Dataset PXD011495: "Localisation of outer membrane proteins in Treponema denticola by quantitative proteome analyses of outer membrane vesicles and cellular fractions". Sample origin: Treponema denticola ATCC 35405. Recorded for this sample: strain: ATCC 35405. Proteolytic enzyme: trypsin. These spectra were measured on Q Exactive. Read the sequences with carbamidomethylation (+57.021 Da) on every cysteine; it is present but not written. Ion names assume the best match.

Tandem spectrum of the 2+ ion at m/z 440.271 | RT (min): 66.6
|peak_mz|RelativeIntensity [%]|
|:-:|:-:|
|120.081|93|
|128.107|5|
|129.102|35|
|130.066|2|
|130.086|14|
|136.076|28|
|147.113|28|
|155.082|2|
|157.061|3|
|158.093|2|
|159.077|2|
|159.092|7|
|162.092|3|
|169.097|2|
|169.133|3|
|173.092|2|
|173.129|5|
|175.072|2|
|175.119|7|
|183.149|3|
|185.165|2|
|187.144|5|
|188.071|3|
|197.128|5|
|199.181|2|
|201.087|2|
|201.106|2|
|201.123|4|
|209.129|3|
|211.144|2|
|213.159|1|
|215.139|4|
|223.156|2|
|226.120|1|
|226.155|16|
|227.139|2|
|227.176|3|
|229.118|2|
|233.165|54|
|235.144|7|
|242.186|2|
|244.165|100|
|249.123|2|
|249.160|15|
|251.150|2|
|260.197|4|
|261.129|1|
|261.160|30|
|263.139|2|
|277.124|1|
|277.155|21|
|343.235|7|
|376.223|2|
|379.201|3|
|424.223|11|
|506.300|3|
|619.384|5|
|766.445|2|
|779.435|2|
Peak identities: 244.165 -> y2 | 120.081 -> immonium F | 233.165 -> a2 | 129.102 -> y1-H2O | 261.160 -> b2 | 147.113 -> y1 | 136.076 -> immonium Y | 277.155 -> IY internal | 226.155 -> y2-H2O | 249.160 -> IY-CO internal | 130.086 -> y1-NH3 | 424.223 -> FIY internal | 343.235 -> y3 | 235.144 -> YV-CO internal | 619.384 -> y5 | 197.128 -> VP internal | 506.300 -> y4 | 169.133 -> VP-CO internal | 766.445 -> y6 | 263.139 -> YV internal | 227.139 -> y2-NH3 | 376.223 -> IYV internal
Candidates: {"LFIYVPK": "99%"}
PTMs: none
Formula: C46H70N8O9
Explained intensity: 83%
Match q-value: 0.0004
Taxon: Treponema denticola
Order taken from the database: none